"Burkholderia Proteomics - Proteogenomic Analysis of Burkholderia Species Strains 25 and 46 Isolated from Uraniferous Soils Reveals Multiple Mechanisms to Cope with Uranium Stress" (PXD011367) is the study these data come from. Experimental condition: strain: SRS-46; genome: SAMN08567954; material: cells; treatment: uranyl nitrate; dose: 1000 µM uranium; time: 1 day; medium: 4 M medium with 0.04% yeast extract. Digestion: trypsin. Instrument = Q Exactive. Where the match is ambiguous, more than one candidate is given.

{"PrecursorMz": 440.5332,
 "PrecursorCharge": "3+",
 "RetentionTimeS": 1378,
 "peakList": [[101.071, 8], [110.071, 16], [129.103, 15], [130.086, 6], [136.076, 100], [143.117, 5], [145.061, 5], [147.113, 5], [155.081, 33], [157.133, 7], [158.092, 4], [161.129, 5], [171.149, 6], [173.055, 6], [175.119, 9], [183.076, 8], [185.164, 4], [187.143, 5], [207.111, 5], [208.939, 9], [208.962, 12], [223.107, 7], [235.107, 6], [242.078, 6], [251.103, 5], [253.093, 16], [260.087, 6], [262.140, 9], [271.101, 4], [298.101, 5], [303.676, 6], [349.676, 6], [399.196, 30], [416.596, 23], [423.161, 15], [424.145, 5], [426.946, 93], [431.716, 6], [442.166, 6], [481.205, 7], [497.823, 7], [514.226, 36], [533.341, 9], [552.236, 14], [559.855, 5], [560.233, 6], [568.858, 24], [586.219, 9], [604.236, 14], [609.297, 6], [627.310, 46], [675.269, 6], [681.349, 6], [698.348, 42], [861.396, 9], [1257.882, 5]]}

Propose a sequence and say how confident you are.
QADGSYALDHDK
Certainty: very strong

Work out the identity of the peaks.
101.071 → a1
110.071 → imm(H)
129.103 → y1-H2O
130.086 → y1-NH3
136.076 → imm(Y)
145.061 → int. GS
147.113 → y1
173.055 → int. DG
183.076 → b2-NH3
207.111 → int. YA-CO
223.107 → int. SY-CO
235.107 → int. YA
242.078 → int. DGS-H2O
251.103 → int. SY
253.093 → int. DH
260.087 → int. DGS
262.140 → y2
298.101 → b3-NH3
349.676 → y6++
399.196 → y3
481.205 → int. LDHD
514.226 → y4
552.236 → y10-NH3++
604.236 → b6-H2O
609.297 → y5-H2O
627.310 → y5
675.269 → b7-H2O
698.348 → y6

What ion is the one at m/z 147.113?
The m/z 147.113 peak is y1, meaning the last residue (K), charge 1+.

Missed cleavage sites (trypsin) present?
Zero.